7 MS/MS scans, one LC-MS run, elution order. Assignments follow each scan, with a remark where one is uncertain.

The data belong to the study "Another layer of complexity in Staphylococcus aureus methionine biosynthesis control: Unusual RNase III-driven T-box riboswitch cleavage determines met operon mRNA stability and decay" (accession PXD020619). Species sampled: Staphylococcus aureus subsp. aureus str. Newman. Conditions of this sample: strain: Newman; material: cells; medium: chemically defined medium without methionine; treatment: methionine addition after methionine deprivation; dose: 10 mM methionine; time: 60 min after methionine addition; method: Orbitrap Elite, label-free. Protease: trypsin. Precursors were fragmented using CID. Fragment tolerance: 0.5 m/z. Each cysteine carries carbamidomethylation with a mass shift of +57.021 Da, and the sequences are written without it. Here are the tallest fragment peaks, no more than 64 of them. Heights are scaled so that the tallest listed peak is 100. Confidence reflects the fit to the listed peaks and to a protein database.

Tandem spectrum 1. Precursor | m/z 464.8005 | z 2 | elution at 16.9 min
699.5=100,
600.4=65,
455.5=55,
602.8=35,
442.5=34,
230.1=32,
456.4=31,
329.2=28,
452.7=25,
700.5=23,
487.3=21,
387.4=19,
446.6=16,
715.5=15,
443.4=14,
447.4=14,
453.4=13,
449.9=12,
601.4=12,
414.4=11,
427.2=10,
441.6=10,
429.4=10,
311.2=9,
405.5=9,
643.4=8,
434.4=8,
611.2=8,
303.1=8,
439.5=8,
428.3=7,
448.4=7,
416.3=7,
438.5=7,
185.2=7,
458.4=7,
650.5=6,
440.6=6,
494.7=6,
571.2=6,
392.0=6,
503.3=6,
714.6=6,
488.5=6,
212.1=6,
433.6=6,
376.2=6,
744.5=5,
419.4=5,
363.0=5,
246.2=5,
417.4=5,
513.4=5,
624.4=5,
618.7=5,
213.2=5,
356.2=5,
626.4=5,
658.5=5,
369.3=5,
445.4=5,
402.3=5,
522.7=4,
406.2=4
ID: TKVIAIQR
Estimated confidence: 0.99
Mods: none; Matched intensity: 50%; Taxon: Staphylococcus aureus; Observed mass: 927.586 Da
Annotation: [(699.5, "y6"), (600.4, "y5"), (455.5, "prec-18^2"), (442.5, "b4"), (230.1, "b2"), (329.2, "b3"), (700.5, "y6+i"), (487.3, "y4"), (601.4, "y5+i"), (414.4, "y7^2 or a4"), (311.2, "b3-18"), (303.1, "y2"), (416.3, "y3"), (488.5, "y4+i"), (212.1, "b2-18"), (513.4, "b5"), (626.4, "b6")]

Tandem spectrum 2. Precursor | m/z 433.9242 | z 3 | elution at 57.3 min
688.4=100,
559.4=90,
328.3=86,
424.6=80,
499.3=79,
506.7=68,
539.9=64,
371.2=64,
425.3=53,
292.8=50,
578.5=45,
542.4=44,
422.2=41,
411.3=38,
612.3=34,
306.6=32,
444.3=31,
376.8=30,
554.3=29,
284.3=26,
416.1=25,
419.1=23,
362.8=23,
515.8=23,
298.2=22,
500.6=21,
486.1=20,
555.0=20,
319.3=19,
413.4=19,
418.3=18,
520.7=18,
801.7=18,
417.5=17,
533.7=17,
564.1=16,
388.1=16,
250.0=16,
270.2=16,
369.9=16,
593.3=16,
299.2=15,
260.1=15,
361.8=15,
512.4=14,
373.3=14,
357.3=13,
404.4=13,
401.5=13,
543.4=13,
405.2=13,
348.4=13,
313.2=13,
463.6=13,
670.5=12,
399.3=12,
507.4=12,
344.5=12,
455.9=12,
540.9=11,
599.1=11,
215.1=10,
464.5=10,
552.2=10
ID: LRTQIEDALIK
Estimated confidence: 0.99
Mods: none; Matched intensity: 30%; Taxon: Staphylococcus aureus; Observed mass: 1298.751 Da
Annotation: [(688.4, "y6"), (559.4, "y5"), (499.3, "b4"), (371.2, "b3 or b6^2"), (612.3, "b5"), (306.6, "b5^2"), (444.3, "y4"), (515.8, "y9^2"), (520.7, "b9^2"), (270.2, "b2"), (260.1, "y2"), (373.3, "y3"), (401.5, "y7^2")]

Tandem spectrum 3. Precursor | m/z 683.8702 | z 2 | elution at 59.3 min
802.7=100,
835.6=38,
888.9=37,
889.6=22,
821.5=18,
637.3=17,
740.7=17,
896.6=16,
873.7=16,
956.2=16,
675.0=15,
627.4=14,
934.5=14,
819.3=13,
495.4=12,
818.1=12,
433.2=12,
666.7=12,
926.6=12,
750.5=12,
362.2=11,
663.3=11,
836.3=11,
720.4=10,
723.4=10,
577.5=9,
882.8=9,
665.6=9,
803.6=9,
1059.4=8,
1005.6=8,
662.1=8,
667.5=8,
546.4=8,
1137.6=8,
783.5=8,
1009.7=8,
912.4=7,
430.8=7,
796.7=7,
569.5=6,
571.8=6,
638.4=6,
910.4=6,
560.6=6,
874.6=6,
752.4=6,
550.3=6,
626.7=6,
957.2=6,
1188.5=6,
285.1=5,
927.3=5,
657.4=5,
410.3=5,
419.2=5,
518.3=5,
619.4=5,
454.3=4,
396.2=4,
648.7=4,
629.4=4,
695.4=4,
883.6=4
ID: [Gln->pyro-Glu]-QLHALTTTVGQSK
Estimated confidence: 0.90
Mods: cyclisation to pyroglutamate on the N-terminus; Matched intensity: 15%; Taxon: Staphylococcus aureus; Observed mass: 1365.726 Da
Annotation: [(821.5, "y8"), (675.0, "prec-18^2"), (934.5, "y9"), (433.2, "b4"), (362.2, "b3 or y3"), (720.4, "y7"), (1005.6, "y10 or b10"), (546.4, "b5"), (571.8, "y11^2"), (419.2, "y4"), (629.4, "b6-18")]

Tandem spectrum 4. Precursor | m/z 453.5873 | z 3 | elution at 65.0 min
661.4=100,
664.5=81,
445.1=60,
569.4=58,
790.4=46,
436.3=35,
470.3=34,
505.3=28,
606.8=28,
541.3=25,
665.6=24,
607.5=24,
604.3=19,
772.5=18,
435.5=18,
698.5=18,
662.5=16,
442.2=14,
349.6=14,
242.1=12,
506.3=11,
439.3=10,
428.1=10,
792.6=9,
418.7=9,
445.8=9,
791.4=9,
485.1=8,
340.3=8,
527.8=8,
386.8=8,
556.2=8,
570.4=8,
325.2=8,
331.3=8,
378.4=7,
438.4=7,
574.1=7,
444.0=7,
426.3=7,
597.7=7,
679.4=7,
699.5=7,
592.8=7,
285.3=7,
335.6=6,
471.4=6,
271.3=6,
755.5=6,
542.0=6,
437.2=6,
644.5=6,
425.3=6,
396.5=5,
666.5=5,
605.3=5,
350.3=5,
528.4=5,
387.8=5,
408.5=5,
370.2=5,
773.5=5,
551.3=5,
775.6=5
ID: DRVVVEGVNIMK
Estimated confidence: 0.99
Mods: none; Matched intensity: 59%; Taxon: Staphylococcus aureus; Observed mass: 1357.740 Da
Annotation: [(661.4, "y6"), (445.1, "y8^2"), (569.4, "b5"), (790.4, "y7"), (436.3, "y8-18^2"), (470.3, "b4"), (505.3, "y4"), (606.8, "b11^2"), (541.3, "b10^2 or a5"), (604.3, "y5"), (698.5, "b6"), (662.5, "y6+i"), (442.2, "a4"), (349.6, "b6^2"), (506.3, "y4+i"), (428.1, "b8^2"), (791.4, "y7+i"), (485.1, "b9^2"), (570.4, "b5+i"), (331.3, "y6^2"), (699.5, "b6+i"), (471.4, "b4+i"), (755.5, "b7"), (605.3, "y5+i"), (551.3, "b5-18")]

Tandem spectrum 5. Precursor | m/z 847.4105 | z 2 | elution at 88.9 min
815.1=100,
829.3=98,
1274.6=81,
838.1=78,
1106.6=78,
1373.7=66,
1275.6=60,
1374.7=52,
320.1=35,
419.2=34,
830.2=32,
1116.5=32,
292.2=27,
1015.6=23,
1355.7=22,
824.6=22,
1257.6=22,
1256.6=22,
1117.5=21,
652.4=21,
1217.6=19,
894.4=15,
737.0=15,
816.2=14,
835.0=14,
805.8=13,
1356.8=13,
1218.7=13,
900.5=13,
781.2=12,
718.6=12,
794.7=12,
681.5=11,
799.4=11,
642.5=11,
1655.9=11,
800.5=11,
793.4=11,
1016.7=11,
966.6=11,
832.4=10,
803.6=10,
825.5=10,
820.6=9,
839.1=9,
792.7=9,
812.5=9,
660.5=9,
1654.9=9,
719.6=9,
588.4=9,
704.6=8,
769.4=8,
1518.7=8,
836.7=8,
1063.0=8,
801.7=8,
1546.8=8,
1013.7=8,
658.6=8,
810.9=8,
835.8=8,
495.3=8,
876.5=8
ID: ISSNWPDNVSVFSNK
Estimated confidence: 0.85
Alternative assignments: something unlisted 0.15
Mods: none; Matched intensity: 15%; Taxon: Staphylococcus aureus; Observed mass: 1692.806 Da
Annotation: [(838.1, "prec-18^2"), (1106.6, "y10"), (894.4, "y8"), (681.5, "y6"), (588.4, "b5"), (495.3, "y4"), (876.5, "y8-18")]

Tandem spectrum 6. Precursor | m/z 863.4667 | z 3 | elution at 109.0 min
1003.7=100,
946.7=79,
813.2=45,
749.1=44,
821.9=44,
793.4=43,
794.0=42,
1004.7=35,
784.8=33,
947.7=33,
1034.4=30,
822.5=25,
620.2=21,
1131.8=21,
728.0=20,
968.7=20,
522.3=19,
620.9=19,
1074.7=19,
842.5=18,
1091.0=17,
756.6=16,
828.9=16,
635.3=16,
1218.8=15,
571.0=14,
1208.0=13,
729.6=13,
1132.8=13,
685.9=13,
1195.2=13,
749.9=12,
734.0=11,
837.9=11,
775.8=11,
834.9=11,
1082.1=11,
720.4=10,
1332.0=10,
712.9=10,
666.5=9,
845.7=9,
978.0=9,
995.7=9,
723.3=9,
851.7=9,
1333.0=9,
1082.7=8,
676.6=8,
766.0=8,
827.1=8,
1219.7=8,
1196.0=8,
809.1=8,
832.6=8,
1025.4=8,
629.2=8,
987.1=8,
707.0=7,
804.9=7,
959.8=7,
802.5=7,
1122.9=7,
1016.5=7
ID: TIASQHNAYATVISGAGPTILIFSR
Estimated confidence: 0.90
Mods: none; Matched intensity: 62%; Taxon: Staphylococcus aureus; Observed mass: 2587.378 Da
Annotation: [(1003.7, "y9"), (946.7, "y8"), (813.2, "b17-18^2"), (749.1, "b15-18^2"), (821.9, "b17^2"), (793.4, "b16^2"), (1004.7, "y9+i"), (784.8, "b16-18^2"), (947.7, "y8+i"), (1034.4, "b21^2"), (1131.8, "y11"), (968.7, "b20-18^2 or b9-18"), (522.3, "y4"), (1074.7, "y10"), (1091.0, "b22^2"), (635.3, "y5"), (1218.8, "y12"), (1208.0, "b24^2"), (729.6, "b14^2"), (1132.8, "y11+i"), (685.9, "b13^2"), (1332.0, "y13"), (666.5, "y13^2"), (1333.0, "y13+i"), (1219.7, "y12+i"), (832.6, "y7-17"), (629.2, "b12^2"), (707.0, "y14-18^2")]

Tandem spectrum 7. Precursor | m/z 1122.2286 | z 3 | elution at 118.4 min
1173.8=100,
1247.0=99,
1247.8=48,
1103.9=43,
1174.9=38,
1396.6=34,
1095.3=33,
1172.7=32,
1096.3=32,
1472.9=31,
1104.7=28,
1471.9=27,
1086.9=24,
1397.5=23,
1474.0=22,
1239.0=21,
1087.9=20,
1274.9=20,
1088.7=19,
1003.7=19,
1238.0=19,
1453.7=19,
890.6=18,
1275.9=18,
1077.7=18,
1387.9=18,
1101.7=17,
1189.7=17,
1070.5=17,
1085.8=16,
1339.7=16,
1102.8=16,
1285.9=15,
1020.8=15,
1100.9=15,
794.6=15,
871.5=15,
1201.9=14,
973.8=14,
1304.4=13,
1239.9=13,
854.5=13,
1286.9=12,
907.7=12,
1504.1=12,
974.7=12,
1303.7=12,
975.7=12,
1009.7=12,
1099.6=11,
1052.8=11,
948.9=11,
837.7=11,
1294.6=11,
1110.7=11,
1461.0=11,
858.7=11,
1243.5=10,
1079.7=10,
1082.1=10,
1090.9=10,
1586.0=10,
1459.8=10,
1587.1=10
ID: DNQTIDAIPVRNEM[Oxidation]YQGQTPQSFNINLLK isolated at M+1
Estimated confidence: 0.75
Alternative assignments: DDQTIDAIPVRNEM[Oxidation]YQGQTPQSFNINLLK 0.10
Observed mass: 3363.664 Da (M+1 peak)
Annotation (best match): [(1173.8, "y10"), (1247.0, "y21^2"), (1174.9, "y10+i"), (1396.6, "y24^2"), (1274.9, "y11"), (1275.9, "y11+i"), (794.6, "y14^2"), (871.5, "b8"), (1504.1, "y26^2"), (1303.7, "y22^2"), (1461.0, "y13+i"), (1459.8, "y13")]